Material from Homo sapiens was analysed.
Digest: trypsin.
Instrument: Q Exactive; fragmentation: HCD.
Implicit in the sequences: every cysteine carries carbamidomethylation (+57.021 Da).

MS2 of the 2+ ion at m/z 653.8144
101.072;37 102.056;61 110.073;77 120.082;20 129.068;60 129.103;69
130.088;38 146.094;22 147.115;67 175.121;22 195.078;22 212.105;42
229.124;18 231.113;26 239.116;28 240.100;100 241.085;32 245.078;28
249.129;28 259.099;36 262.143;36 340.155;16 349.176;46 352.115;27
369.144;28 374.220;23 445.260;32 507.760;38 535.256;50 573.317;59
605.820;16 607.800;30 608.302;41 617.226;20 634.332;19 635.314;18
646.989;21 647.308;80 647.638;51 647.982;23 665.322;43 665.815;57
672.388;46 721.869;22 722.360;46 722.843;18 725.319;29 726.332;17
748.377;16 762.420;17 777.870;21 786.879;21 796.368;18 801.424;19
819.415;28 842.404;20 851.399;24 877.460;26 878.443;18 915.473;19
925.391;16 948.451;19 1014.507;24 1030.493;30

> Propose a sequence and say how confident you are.
EFDNEVQAGAAR (99%)

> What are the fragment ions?
101.072 -> Q immonium; 102.056 -> a1; 120.082 -> F immonium; 175.121 -> y1; 249.129 -> a2; 374.220 -> y4; 445.260 -> y5; 573.317 -> y6; 617.226 -> b5-H2O; 672.388 -> y7; 801.424 -> y8; 915.473 -> y9; 1030.493 -> y10